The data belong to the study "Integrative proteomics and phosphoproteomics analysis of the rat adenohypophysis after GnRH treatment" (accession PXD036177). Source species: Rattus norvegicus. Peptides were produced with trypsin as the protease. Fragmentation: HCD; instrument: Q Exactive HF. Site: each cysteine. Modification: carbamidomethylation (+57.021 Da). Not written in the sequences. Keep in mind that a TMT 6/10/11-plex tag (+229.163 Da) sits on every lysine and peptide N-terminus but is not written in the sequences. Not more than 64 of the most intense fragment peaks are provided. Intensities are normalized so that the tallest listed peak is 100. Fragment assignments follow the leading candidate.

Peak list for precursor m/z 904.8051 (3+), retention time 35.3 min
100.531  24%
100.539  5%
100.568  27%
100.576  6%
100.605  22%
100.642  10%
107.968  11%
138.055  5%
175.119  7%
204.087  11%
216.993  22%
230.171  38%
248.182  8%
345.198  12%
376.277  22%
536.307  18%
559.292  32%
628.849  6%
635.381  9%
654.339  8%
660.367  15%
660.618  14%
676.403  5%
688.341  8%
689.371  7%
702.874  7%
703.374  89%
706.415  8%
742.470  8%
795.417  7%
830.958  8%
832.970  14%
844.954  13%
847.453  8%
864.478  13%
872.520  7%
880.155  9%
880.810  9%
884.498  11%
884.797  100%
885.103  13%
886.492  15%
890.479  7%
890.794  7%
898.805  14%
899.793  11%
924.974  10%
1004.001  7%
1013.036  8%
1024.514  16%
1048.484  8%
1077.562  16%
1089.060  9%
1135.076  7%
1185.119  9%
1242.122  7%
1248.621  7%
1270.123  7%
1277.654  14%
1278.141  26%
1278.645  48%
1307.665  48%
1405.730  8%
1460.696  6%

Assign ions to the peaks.
* 376.277 = y1 +K
* 536.307 = y2 +C
* 635.381 = y3 +V
* 706.415 = y4 +A
* 864.478 = y6 +GT
* 1024.514 = y7 +C
* 1307.665 = y10 +PSV
* 654.339 = y10^2+
* 832.970 = y11^2+ +K
* 1013.036 = y14^2+ +CSL
* 1077.562 = y15^2+ +E
* 1135.076 = y16^2+ +D
* 345.198 = b1 +D
* 559.292 = b3 +VD
* 688.341 = b4 +E
* 1048.484 = b7 +CSL
* 1405.730 = b8 +K
* 703.374 = b8^2+
* 795.417 = b10^2+ +PS
* 844.954 = b11^2+ +V
* 924.974 = b12^2+ +C
* 1004.001 = b14^2+ +GT
* 1089.060 = b16^2+ +AV
* 847.453 = y6-NH3
* 898.805 = p-H2O^3+
* 230.171 = cleaved tag

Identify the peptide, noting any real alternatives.
DVDECSLKPSVCGTAVCK
Confidence: confident, 99%
Other candidates: none

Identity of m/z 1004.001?
Ion b14^2+ is the peak at m/z 1004.001: the first 14 residues (DVDECSLKPSVCGT), charge 2+.

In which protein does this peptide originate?
Vitamin K-dependent protein S (Pros1, P53813), residues 201 to 218.

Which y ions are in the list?
y1, y2, y3, y4, y6, y7, y10, y11, y14, y15 and y16.

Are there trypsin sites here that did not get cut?
There are none.